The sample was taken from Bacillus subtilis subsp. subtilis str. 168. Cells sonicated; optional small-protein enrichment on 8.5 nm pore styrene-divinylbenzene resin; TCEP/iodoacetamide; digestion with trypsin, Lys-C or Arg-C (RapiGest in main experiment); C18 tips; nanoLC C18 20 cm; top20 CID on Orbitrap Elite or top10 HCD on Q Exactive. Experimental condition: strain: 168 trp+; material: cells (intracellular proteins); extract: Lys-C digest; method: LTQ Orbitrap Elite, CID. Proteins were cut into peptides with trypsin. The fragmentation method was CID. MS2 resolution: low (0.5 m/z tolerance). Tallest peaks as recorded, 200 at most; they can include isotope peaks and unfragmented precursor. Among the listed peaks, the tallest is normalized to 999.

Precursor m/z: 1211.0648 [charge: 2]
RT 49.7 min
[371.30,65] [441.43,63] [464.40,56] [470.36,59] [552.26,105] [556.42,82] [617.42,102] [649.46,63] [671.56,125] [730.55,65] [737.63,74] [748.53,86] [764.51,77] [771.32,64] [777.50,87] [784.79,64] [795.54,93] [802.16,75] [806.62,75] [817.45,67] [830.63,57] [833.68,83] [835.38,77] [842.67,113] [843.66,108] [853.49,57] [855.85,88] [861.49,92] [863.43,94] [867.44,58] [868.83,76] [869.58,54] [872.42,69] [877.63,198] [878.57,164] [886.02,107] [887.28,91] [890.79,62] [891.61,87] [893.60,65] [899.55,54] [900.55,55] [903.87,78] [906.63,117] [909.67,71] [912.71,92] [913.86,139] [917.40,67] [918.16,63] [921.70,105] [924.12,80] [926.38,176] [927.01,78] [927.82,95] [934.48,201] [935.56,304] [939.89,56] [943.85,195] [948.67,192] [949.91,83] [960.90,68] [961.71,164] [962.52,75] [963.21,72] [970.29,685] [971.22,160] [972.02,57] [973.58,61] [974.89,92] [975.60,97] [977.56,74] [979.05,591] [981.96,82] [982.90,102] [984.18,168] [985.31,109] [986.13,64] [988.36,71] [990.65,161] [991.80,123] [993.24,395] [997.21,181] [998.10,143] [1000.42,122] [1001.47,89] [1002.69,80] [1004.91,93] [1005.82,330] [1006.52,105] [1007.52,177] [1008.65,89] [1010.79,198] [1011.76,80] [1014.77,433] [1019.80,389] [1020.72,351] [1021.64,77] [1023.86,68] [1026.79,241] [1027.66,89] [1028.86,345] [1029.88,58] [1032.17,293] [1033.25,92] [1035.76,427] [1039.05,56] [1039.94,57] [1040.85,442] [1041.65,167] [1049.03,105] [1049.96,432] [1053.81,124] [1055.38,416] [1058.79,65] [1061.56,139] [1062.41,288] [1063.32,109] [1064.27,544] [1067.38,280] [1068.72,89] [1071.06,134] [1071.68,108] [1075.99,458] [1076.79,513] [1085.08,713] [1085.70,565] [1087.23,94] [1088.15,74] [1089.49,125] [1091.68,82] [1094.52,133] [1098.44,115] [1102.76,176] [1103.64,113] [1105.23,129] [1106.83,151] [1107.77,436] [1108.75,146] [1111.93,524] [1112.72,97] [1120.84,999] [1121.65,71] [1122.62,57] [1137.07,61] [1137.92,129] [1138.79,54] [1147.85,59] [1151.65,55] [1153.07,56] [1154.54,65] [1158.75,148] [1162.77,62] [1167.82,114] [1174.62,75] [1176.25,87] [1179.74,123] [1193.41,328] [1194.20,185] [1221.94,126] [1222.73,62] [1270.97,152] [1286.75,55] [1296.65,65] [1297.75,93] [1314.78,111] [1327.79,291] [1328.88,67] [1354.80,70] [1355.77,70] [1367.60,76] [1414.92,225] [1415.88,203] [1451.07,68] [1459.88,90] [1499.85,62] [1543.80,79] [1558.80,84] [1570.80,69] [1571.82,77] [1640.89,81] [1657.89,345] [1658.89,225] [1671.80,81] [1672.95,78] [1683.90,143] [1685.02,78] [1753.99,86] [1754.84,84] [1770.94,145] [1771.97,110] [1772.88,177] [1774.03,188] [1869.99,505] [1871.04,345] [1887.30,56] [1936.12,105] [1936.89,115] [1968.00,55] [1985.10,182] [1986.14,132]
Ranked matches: {"VISWYDNESGYSNRVVDLAAY": "99%"}
Precursor mass error: -5.5 ppm
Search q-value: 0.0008
Order taken from the database: V1-I2, S12-N13
Fragment assignments:
- y5, 552.26
- b5, 649.46
- b6, 764.51
- b7-17, 861.49
- y16^2+, 887.28
- y8, 906.63
- b16^2+, 935.56
- b8-17, 990.65
- b8-17 M+1, 991.80
- b17^2+, 993.24
- b8, 1007.52
- b8 M+1, 1008.65
- b18^2+, 1049.96
- y18^2+, 1061.56
- b19^2+, 1085.08
- b9, 1094.52
- y19^2+, 1105.23
- y10, 1107.77
- y10 M+1, 1108.75
- b20^2+, 1120.84
- b10, 1151.65
- b11-18, 1296.65
- b11-17, 1297.75
- b11, 1314.78
- y12, 1327.79
- y12 M+1, 1328.88
- y13, 1414.92
- y13 M+1, 1415.88
- y14, 1543.80
- y15-17, 1640.89
- y15, 1657.89
- y15 M+1, 1658.89
- b14, 1671.80
- b14 M+1, 1672.95
- b15-17, 1753.99
- b15-17 M+1, 1754.84
- b15, 1770.94
- b15 M+1, 1771.97
- y16, 1772.88
- y16 M+1, 1774.03
- b16, 1869.99
- b16 M+1, 1871.04
- y17, 1936.12
- b17-17, 1968.00
- b17, 1985.10
- b17 M+1, 1986.14